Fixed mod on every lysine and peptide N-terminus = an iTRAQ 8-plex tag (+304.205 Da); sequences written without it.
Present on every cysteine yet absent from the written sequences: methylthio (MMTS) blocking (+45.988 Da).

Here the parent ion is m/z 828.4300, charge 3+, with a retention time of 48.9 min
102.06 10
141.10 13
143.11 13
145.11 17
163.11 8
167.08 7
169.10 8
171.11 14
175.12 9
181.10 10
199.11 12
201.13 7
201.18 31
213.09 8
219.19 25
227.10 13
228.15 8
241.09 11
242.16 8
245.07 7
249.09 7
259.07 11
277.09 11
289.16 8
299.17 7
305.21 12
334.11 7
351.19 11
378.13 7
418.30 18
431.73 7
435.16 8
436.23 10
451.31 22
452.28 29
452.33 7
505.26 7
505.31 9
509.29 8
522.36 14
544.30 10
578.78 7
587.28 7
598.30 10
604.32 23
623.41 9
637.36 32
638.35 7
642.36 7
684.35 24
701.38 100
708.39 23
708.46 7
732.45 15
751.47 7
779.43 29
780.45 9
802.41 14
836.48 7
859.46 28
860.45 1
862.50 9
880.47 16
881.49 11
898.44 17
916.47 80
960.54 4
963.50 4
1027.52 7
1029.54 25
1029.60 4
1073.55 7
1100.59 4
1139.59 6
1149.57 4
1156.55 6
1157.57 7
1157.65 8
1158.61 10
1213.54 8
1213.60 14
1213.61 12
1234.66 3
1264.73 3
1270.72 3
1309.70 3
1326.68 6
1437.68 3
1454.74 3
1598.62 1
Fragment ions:
175.12: y1
289.16: y2
436.23: y3
604.32: y5
701.38: y6
351.19: y6++
802.41: y7
859.46: y8
916.47: y9
1029.54: y10
1100.59: y11
452.28: b1
637.36: b3
708.39: b4
779.43: b5
880.47: b6
1027.52: b7
1156.55: b8
1213.60: b9
1326.68: b10
1454.74: b12
587.28: y5-NH3
684.35: y6-NH3
898.44: y9-H2O
1139.59: y12-H2O
1309.70: y14-H2O
1437.68: b12-NH3
169.10: PA internal
171.11: GI internal
199.11: TP internal
249.09: TM[+15.9949] internal
299.17: GIGA internal
435.16: TM[+15.9949]EG internal
Assignment: FGQAATM[+15.9949]EGIGAIGGTPPAFNR
P(correct): 0.99
Calculated monoisotopic mass: 2482.2581 Da
Precursor error: +4.0 ppm
Matched intensity: 53%
Bonds covered: 19 of 21
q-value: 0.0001
Measured neutral mass: 2482.268 Da

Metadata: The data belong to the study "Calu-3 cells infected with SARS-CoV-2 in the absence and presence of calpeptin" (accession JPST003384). Source organism: Homo sapiens. The sample: strain: Calu-3; material: cells. Proteolysis: trypsin. The peptides were measured on TripleTOF 5600.